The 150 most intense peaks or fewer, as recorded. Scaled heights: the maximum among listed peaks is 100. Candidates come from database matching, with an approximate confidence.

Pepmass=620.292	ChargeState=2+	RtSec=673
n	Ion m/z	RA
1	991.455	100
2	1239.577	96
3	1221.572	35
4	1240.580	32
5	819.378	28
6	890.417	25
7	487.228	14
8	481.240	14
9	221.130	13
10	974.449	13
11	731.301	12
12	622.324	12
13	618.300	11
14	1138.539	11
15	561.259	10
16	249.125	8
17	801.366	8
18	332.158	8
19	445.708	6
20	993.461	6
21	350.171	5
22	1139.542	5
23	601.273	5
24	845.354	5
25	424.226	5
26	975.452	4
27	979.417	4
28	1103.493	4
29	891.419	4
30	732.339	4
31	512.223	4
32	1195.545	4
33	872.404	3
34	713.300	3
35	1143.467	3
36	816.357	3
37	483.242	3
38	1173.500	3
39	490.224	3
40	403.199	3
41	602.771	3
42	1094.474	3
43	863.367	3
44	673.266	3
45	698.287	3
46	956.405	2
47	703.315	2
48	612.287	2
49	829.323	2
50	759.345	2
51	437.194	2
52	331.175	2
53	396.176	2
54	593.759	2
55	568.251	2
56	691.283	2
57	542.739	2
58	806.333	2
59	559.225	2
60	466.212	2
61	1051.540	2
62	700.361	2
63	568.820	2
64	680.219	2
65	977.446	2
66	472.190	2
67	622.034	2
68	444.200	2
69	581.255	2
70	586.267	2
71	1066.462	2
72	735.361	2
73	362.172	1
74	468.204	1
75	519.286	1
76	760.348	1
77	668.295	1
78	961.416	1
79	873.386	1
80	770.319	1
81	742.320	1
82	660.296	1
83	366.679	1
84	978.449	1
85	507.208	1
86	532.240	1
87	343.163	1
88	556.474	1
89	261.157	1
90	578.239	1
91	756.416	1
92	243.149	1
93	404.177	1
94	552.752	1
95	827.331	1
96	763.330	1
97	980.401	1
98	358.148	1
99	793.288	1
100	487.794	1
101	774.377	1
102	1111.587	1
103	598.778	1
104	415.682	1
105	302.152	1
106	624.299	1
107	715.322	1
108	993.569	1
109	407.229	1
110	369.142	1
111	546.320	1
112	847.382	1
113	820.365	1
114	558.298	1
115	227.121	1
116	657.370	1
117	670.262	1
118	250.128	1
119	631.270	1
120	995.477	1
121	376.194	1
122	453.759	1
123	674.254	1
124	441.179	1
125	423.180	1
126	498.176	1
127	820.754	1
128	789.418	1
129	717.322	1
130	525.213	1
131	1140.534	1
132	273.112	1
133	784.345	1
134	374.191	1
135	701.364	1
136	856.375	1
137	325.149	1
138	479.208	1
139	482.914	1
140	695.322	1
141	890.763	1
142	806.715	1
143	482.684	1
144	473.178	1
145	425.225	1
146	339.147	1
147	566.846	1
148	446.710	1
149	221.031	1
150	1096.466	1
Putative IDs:
1) TFTASNHGYNK: firm
Modified residues: none; Formula: C54H78N16O18; Theoretical neutral mass: 1238.5680 Da; Share of listed intensity explained: 67%; Protein: L,D-transpeptidase catalytic domain (SAMN05444388_104386, A0A1M5N2Y1); Position in protein: 44-54; Organism: Flavobacterium johnsoniae; Precursor neutral mass: 1238.569 Da
Fragment annotation:
* 261.157 = y2
* 424.226 = y3
* 481.240 = y4
* 618.300 = y5
* 732.339 = y6
* 366.679 = y6++
* 819.378 = y7
* 890.417 = y8
* 445.708 = y8++
* 991.455 = y9
* 1138.539 = y10
* 249.125 = b2
* 350.171 = b3
* 759.345 = b7
* 816.357 = b8
* 979.417 = b9
* 490.224 = b9++
* 601.273 = y5-NH3
* 715.322 = y6-NH3
* 801.366 = y7-H2O
* 872.404 = y8-H2O
* 873.386 = y8-NH3
* 437.194 = y8-NH3++
* 974.449 = y9-NH3
* 487.228 = y9-H2O++
* 561.259 = y10-NH3++
* 332.158 = b3-H2O
* 403.199 = b4-H2O
* 742.320 = b7-NH3
* 961.416 = b9-H2O
* 221.130 = a2
* 1239.577 = p
* 250.128 = b2 iso1
* 425.225 = y3 iso1
* 760.348 = b7 iso1
* 891.419 = y8 iso1
* 975.452 = y9-NH3 iso1
* 1139.542 = y10 iso1
* 1240.580 = p iso1

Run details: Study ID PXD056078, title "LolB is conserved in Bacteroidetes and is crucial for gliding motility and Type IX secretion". Species of origin: Flavobacterium johnsoniae. Proteins were subjected to digestion with trypsin. Which instrument? timsTOF Pro.